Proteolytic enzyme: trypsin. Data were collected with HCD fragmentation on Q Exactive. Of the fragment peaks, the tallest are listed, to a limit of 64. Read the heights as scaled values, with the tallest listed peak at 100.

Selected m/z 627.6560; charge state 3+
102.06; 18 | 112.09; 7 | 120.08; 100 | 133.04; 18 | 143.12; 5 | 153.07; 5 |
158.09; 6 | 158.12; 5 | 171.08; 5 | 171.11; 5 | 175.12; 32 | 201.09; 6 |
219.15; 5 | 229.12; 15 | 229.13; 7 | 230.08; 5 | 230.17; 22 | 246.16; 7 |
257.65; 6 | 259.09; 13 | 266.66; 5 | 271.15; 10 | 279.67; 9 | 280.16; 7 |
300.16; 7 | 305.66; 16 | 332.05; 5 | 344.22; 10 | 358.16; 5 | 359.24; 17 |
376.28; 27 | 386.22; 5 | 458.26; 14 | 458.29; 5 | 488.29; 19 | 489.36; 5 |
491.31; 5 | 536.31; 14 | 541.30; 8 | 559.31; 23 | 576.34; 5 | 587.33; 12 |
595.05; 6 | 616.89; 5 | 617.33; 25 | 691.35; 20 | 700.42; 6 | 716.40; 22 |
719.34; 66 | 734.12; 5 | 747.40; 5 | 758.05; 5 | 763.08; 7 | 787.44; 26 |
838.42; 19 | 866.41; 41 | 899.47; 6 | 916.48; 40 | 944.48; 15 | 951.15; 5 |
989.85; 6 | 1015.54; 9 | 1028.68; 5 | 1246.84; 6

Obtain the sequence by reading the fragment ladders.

A neutral mass of 1879.946 Da follows from the precursor at m/z 627.6560 with charge 3+.

With water plus a proton (19.018) as the starting point, the y ladder from the C-terminus reads:
y1 175.12: +156.10 = R
y2 246.16: +71.04 = A
y3 359.24: +113.08 = L/I
y4 488.29: +129.05 = E
y5 617.33: +129.04 = E
y6 716.40: +99.07 = V
y7 787.44: +71.04 = A
y8 916.48: +129.04 = E
y9 1015.54: +99.06 = V
The gap from the last y ion to the whole peptide (MH+) is 865.41, which corresponds to a gap (residues unknown)

b ions: N-terminus first, starting mass one proton (1.007):
b1 344.22: +343.21 = N with the terminal +229.16
b2 458.26: +114.04 = N
b3 559.31: +101.05 = T
b4 719.34: +160.03 = C(+57.02)
b5 866.41: +147.07 = F

The peptide comes out as [TMT6plex]-NNTC[Carbamidomethyl]FVEAVEELAR, calculated mass 1879.930 Da. Note that the steps do not separate L from I.

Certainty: confident
Fragment ions: 102.06 is immonium E; 112.09 is immonium R-17; 120.08 is immonium F; 133.04 is immonium C(cam); 143.12 is internal-AV-28; 158.09 is y1-17; 171.11 is internal-AV; 175.12 is y1; 201.09 is internal-EA; 229.12 is internal-VE; 229.13 is y2-17; 230.17 is cleaved tag; 246.16 is y2; 259.09 is internal-EE; 300.16 is internal-VEA; 344.22 is b1; 358.16 is internal-VEE; 359.24 is y3; 458.26 is b2; 488.29 is y4; 541.30 is b3-18; 559.31 is b3; 617.33 is y5; 691.35 is a4; 716.40 is y6; 719.34 is b4; 787.44 is y7; 838.42 is a5; 866.41 is b5; 916.48 is y8; 1015.54 is y9